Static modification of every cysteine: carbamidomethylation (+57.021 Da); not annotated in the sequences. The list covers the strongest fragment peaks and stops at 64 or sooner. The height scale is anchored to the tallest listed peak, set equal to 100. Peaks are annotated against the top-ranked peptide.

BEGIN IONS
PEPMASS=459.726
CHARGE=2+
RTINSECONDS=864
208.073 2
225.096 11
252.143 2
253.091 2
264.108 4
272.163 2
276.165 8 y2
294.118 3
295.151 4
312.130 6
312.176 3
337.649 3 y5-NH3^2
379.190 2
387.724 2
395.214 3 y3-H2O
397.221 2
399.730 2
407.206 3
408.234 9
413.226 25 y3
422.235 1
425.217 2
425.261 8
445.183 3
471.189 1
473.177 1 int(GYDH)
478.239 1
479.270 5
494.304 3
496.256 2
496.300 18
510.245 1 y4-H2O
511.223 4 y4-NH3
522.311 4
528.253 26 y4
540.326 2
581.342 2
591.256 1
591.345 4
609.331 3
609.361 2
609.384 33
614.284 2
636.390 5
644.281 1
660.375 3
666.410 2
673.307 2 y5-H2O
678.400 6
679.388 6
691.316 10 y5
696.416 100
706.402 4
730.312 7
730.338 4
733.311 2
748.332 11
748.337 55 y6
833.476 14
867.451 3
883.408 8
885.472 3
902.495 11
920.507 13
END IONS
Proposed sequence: GLGYDHTR, probability 0.99
Chemical formula: C39H59N13O13 | Calculated mass: 917.4355 Da | Matched intensity: 28% | Bond coverage: 5 of 7 | From protein: TonB-dependent receptor SucA (CCNA_01194, A0A0H3C7C3) | Residues: 185-192 | Precursor neutral mass: 917.437 Da | Residues the ladder does not order: G1-L2, T7-R8

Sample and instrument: Taxon: Caulobacter vibrioides NA1000. The sample: strain: NA1000; material: whole cells. The protein sample was treated with trypsin for digestion. Acquired on timsTOF Pro.